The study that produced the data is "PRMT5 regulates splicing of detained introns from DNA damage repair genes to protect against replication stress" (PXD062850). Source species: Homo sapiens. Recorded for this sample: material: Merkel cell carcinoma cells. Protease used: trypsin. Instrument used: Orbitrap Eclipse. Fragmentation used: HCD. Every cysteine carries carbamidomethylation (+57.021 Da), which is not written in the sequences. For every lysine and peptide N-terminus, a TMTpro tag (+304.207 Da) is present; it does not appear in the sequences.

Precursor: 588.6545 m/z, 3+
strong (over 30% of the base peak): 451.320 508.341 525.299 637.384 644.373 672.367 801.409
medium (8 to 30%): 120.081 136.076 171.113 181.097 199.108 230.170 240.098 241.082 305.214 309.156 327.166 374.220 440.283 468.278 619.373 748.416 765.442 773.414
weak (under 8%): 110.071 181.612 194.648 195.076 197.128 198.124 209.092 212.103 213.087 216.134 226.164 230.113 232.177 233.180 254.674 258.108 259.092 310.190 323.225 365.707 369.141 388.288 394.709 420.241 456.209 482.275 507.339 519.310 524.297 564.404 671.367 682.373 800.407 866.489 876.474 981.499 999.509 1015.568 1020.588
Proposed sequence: YGFEPTQEGK, 0.99
Modified residues: only the fixed ones
Molecular formula: C68[13C]14H124N14[15N]4O24
Calculated mass: 1762.9387 Da
Error: +1.7 ppm
Intensity explained: 83%
Backbone bonds with an ion: 9 of 9
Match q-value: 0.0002
Source protein: Large ribosomal subunit protein mL41 (MRPL41, Q8IXM3)
Protein positions: 117-126
Order taken from the database: none
Peak labels: imm. F = 120.081, imm. Y = 136.076, internal PT-CO = 171.113, internal PT-H2O = 181.097, internal PT = 199.108, internal TQ-H2O = 212.103, y1++ = 226.164, internal TQ = 230.113, internal QE-H2O = 240.098, y2++ = 254.674, internal QE = 258.108, tag ion = 305.214, internal PTQ-H2O = 309.156, y3-H2O++ = 310.190, internal PTQ = 327.166, y4-H2O++ = 374.220, a1 = 440.283, y1 = 451.320, internal EPTQ = 456.209, b1 = 468.278, y6++ = 482.275, y2 = 508.341, b2 = 525.299, y3-H2O = 619.373, y3 = 637.384, a3 = 644.373, b3 = 672.367, y4-NH3 = 748.416, y4 = 765.442, a4 = 773.414, b4 = 801.409, y5 = 866.489, b6-H2O = 981.499, b6 = 999.509